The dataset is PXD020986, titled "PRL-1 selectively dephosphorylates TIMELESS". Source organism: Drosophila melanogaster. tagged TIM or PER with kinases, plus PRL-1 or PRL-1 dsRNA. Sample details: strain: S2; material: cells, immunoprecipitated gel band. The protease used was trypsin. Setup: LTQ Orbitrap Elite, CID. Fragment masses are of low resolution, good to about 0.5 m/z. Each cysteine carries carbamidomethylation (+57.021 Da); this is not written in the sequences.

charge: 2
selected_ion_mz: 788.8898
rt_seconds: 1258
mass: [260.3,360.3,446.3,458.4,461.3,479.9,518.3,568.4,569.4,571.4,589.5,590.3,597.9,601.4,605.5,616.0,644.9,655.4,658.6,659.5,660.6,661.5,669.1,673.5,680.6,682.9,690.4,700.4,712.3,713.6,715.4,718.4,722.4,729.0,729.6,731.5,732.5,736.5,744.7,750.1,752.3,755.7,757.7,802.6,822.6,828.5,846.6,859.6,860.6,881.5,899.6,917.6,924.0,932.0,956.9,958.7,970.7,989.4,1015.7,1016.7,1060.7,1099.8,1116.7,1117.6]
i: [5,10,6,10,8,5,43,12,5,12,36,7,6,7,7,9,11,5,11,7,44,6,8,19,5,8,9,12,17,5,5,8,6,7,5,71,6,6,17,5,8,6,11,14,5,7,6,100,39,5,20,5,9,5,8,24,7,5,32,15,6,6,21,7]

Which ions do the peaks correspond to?
360.3 y3, 518.3 y5, 589.5 y6, 660.6 y7, 731.5 y8, 802.6 y9, 859.6 y10, 958.7 y11, 479.9 y11^2+, 1015.7 y12, 1116.7 y13, 718.4 b7, 846.6 b9, 917.6 b10, 571.4 y6-H2O, 601.4 b6-H2O, 700.4 b7-H2O, 828.5 b9-H2O, 899.6 b10-H2O, 970.7 b11-H2O, 690.4 a7, 590.3 y6 13C, 661.5 y7 13C, 860.6 y10 13C, 1016.7 y12 13C, 1117.6 y13 13C

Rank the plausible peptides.
LESMTGVGAAAAGTGQR (prob. 99%)

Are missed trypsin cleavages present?
The peptide contains none.

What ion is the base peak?
At m/z 859.6: y10, corresponding to the last 10 residues (GAAAAGTGQR), charge 1+.